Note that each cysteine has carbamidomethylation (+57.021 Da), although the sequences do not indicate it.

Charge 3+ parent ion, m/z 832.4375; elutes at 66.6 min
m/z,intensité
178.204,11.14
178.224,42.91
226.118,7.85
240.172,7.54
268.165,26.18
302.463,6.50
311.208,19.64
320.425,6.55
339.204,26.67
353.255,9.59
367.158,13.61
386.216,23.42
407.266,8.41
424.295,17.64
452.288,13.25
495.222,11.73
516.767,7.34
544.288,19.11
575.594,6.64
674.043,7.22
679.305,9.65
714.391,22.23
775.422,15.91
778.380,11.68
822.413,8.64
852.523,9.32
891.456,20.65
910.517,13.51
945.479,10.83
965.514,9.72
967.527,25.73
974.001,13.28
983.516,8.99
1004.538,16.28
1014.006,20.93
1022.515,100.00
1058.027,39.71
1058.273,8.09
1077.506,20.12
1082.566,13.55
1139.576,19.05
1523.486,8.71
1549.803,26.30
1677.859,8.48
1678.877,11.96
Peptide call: GPLIAPGPDGAPAK(gg)GDGPVGLGTPGGR, near certain
Modifications: a diglycine remnant of ubiquitin on K14; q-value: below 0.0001; Source protein: Sodium- and chloride-dependent creatine transporter 1 (SLC6A8, P48029); Location: 20-46; Taxon: Homo sapiens; Order not shown by the fragments: G1-L3, P8-D9, G10-A11, P12-K14, P18-V19, G20-L21, G22-T23, P24-R27
Assigned peaks:
  386.216 y4
  544.288 y6 +GT
  714.391 y8 +GL
  910.517 y10 +PV
  967.527 y11 +G
  1082.566 y12 +D
  1139.576 y13 +G
  1549.803 y16 +PAK(gg)
  775.422 y16++
  1677.859 y18 +GA
  945.479 y20++ +PD
  974.001 y21++ +G
  1022.515 y22++ +P
  1058.027 y23++ +A
  268.165 b3 +GPL
  452.288 b5 +IA
  891.456 b19++
  1014.006 y22-NH3++
  240.172 a3
  424.295 a5
  226.118 int. APG
  339.204 int. IAPG
  495.222 int. PGPDGA

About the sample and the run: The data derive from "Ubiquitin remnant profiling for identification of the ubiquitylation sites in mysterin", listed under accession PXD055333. Organism(s): Homo sapiens. Sample details: strain: HEK293T; material: cells; genotype: mysterin ATPase mutant (K2426A/K2775A) overexpression; extract: K-ε-GG ubiquitin remnant peptide enrichment. Protease: trypsin. Spectra were acquired by HCD fragmentation; the instrument was Orbitrap Fusion Lumos.